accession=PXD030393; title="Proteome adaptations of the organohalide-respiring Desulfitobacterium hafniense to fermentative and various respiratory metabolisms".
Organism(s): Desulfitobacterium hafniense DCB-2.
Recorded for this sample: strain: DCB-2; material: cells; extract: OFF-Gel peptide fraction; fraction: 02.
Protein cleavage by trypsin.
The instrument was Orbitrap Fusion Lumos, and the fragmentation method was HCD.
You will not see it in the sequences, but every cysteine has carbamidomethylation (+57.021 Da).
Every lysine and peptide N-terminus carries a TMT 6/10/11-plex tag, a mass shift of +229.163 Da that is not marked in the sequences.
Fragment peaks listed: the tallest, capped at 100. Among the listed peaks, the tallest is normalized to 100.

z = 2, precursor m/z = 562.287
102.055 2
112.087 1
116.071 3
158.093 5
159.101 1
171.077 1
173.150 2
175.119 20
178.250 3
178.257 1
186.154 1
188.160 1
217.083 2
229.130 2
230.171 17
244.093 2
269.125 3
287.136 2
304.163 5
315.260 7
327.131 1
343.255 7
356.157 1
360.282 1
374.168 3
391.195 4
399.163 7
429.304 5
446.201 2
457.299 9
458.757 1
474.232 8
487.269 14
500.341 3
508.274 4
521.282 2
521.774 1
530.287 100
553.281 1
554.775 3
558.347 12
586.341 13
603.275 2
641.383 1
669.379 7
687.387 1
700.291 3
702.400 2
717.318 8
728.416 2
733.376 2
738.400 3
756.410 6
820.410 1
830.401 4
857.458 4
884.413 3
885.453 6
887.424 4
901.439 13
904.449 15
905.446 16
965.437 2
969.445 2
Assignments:
y1 +R	175.119
y2 +E	304.163
y3 +S	391.195
b1 +I	343.255
b2 +N	457.299
b3 +E	586.341
b4 +M[+15.9949]	733.376
b5 +S	820.410
y1-NH3	158.093
y2-NH3	287.136
y3-NH3	374.168
y4-CH4SO	474.232
y5-CH4SO	603.275
y6-CH4SO	717.318
b4-CH4SO	669.379
b5-CH4SO	756.410
b6-CH4SO	885.453
a1	315.260
a2	429.304
a3	558.347
precursor-CH4SO++	530.287
precursor-H2O++	553.281
Imm-E	102.055
Imm-R-NH3	112.087
tag ion	230.171
First choice: INEM[+15.9949]SER [99%]
Modifications: oxidation on M4
Chemical formula: C42[13C]4H79N12[15N]O17S
Theoretical neutral mass: 1122.5542 Da
Bond coverage: 6 of 6
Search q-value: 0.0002
Taxon: Desulfitobacterium hafniense
Stretches of unproven order: none